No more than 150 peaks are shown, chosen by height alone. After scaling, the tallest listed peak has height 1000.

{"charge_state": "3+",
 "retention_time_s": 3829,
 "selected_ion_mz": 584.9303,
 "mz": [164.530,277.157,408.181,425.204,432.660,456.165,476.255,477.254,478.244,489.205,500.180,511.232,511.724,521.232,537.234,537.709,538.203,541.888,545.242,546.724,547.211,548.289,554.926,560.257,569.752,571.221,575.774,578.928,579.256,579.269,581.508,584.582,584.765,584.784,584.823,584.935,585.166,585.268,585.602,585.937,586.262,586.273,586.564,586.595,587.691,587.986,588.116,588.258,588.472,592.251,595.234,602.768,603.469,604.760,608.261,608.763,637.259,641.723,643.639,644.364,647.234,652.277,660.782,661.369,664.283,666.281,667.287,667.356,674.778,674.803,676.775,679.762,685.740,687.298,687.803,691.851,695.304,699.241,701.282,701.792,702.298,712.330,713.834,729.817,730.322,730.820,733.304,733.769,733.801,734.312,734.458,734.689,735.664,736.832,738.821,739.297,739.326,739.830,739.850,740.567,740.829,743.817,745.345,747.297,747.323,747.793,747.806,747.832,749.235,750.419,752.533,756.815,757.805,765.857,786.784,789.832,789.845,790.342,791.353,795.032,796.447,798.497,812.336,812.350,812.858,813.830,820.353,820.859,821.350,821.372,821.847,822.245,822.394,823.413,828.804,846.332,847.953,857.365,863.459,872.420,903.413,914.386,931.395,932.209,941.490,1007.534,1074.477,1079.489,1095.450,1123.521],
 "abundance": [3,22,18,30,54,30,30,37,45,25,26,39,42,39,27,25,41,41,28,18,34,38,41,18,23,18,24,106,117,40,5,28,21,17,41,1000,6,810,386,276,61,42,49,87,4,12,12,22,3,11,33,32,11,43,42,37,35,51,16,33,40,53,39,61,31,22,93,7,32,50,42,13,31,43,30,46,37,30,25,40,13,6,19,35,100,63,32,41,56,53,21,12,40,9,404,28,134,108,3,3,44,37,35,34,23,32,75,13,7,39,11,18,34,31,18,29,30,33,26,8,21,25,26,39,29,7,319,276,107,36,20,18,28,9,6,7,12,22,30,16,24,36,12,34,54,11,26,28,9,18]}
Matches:
#1 LYSNAYLNDLAGC[Carbamidomethyl]IK + a calcium ion in place of two protons (+37.947 Da) (site open) (prob. 90%)
Protein match: Aldehyde dehydrogenase 1A1 (ALDH1A1, P00352)
Organism: Homo sapiens
Precursor neutral mass: 1751.769 Da
Peak labels: 277.157 (b_2) | 477.254 (y_4) | 521.232 (y_9++) | 548.289 (y_5) | 578.928 (prec-H2O+++) | 579.269 (prec-NH3+++) | 584.935 (prec+++) | 585.268 (prec+++ isotope) | 585.602 (prec+++ 2nd isotope) | 585.937 (prec+++ 3rd isotope) | 602.768 (y_10++) | 661.369 (y_6) | 695.304 (y_12++) | 712.330 (b_6) | 729.817 (y_13-H2O++) | 730.322 (y_13-NH3++) | 730.820 (y_13-NH3++ isotope) | 738.821 (y_13++) | 739.326 (y_13++ isotope) | 739.830 (y_13++ 2nd isotope) | 820.353 (y_14++) | 820.859 (y_14++ isotope)

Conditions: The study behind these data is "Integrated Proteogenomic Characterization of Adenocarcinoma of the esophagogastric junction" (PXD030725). Source species: Homo sapiens. Recorded for this sample: material: esophagogastric junction tissue. Digestion enzyme: trypsin. Measured on autoflex.